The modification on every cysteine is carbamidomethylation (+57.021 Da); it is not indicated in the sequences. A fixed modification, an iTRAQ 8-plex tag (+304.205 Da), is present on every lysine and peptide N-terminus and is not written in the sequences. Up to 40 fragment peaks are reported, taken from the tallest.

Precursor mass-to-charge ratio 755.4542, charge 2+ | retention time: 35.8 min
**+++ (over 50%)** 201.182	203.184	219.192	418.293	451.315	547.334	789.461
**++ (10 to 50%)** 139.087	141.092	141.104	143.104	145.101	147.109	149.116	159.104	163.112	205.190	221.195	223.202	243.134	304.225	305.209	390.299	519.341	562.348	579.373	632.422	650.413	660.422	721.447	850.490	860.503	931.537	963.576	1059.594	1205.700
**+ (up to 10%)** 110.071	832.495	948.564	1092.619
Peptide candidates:
* LELEAAQK [99%]
Theoretical neutral mass: 1508.9024 Da
Error: -5.6 ppm
Explained intensity: 50%
Bond coverage: 7 of 7
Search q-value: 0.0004
From protein: Importin subunit beta-1 (KPNB1, A0A452ENC7)
Protein positions: 16-23
Protein's organism: Capra hircus
Measured neutral mass: 1508.894 Da
Fragment matches:
m/z 243.134: EL internal
m/z 305.209: whole tag
m/z 390.299: a1
m/z 418.293: b1
m/z 451.315: y1
m/z 519.341: a2
m/z 547.334: b2
m/z 562.348: y2-NH3
m/z 579.373: y2
m/z 632.422: a3
m/z 650.413: y3
m/z 660.422: b3
m/z 721.447: y4
m/z 789.461: b4
m/z 850.490: y5
m/z 860.503: b5
m/z 931.537: b6
m/z 963.576: y6
m/z 1059.594: b7
m/z 1092.619: y7

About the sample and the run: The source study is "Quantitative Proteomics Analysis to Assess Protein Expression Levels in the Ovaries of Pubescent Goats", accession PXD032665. Source organism: Capra hircus. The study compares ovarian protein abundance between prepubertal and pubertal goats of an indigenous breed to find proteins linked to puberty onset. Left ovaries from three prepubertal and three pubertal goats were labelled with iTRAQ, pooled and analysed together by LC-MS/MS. Sample details: strain: Anhui white goat; material: ovary; itraq mix: prepubertal and pubertal ovaries. The proteins were cleaved with trypsin. Instrument = Q Exactive HF.